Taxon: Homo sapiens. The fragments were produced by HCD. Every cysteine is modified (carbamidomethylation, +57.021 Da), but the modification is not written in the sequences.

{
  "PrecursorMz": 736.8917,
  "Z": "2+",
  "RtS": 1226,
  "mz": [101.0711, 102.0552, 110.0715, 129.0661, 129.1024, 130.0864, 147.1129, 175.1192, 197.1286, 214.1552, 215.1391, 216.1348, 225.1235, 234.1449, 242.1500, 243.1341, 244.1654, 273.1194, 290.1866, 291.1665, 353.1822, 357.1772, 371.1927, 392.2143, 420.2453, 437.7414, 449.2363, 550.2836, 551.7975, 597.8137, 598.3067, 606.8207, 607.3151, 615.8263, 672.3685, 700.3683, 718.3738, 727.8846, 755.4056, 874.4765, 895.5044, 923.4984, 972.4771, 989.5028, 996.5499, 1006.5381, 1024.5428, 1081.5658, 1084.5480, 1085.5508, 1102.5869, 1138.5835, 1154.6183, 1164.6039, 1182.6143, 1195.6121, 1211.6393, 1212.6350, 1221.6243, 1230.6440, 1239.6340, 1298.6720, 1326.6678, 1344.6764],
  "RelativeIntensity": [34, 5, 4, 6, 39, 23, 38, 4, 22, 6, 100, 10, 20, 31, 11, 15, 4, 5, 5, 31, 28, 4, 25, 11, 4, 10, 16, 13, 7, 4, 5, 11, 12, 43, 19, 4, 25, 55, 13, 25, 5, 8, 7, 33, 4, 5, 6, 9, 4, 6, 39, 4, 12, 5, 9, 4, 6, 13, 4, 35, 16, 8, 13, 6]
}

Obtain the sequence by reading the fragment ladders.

Charge 2+ and m/z 736.8917 put the neutral mass of the precursor at 1471.769 Da.

y ions, from the C-terminus, starting at water plus a proton (19.018):
y1 147.1129: +128.0951 = K
y2 234.1449: +87.0320 = S
y3 291.1665: +57.0216 = G
y4 392.2143: +101.0478 = T
y5 449.2363: +57.0220 = G
y6 550.2836: +101.0473 = T
y8 718.3738: +168.0902 = tentatively A + P, order unknown
y9 874.4765: +156.1027 = R
y10 989.5028: +115.0263 = D
y11 1102.5869: +113.0841 = L/I
y12 1230.6440: +128.0571 = Q
Going from the last y ion to the whole peptide (MH+): 242.13 = tentatively E + L/I, or K + N, order unknown

b series | from N-terminus | start H+ (1.007):
b2 243.1341: +242.1268 = tentatively E + L/I, or K + N, order unknown
b3 371.1927: +128.0586 = Q
b ion 755.4056: +384.2129 = a stretch of undetermined residues
b ion 923.4984: +168.0928 = tentatively A + P, order unknown
b ion 1024.5428: +101.0444 = T
b ion 1081.5658: +57.0230 = G
b ion 1182.6143: +101.0485 = T
b ion 1239.6340: +57.0197 = G
b ion 1326.6678: +87.0338 = S
Difference between MH+ less water and the last b ion: 128.10 = K

The steps fix {242.1268}QLDR{168.0928}TGTGSK, where a mass stands for residues that they leave open. Each L may be isoleucine.

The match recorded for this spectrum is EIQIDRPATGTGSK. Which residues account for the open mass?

EI weighs 242.127, for the gap of 242.1268.
PA weighs 168.090, for the gap of 168.0928.
Total: 1471.763 Da calculated, 1471.769 Da from the precursor.

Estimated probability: 0.99
Annotation:
* 147.1129 = y1 +K
* 234.1449 = y2 +S
* 291.1665 = y3 +G
* 392.2143 = y4 +T
* 449.2363 = y5 +G
* 550.2836 = y6 +T
* 718.3738 = y8 +PA
* 874.4765 = y9 +R
* 437.7414 = y9^2+
* 989.5028 = y10 +D
* 1102.5869 = y11 +I
* 551.7975 = y11^2+
* 1230.6440 = y12 +Q
* 615.8263 = y12^2+
* 672.3685 = y13^2+ +I
* 243.1341 = b2 +EI
* 371.1927 = b3 +Q
* 755.4056 = b6 +IDR
* 923.4984 = b8 +PA
* 1024.5428 = b9 +T
* 1081.5658 = b10 +G
* 1182.6143 = b11 +T
* 1239.6340 = b12 +G
* 1326.6678 = b13 +S
* 129.1024 = y1-H2O
* 130.0864 = y1-NH3
* 216.1348 = y2-H2O
* 700.3683 = y8-H2O
* 972.4771 = y10-NH3
* 1085.5508 = y11-NH3
* 1212.6350 = y12-H2O
* 606.8207 = y12-H2O^2+
* 607.3151 = y12-NH3^2+
* 225.1235 = b2-H2O
* 353.1822 = b3-H2O
* 1006.5381 = b9-H2O
* 1164.6039 = b11-H2O
* 1221.6243 = b12-H2O
* 102.0552 = a1
* 215.1391 = a2
* 895.5044 = a8
* 996.5499 = a9
* 1154.6183 = a11
* 1211.6393 = a12
* 1298.6720 = a13
* 727.8846 = p-H2O^2+
* 214.1552 = internal IQ-CO
* 242.1500 = internal IQ
* 357.1772 = internal QID
* 101.0711 = Q immonium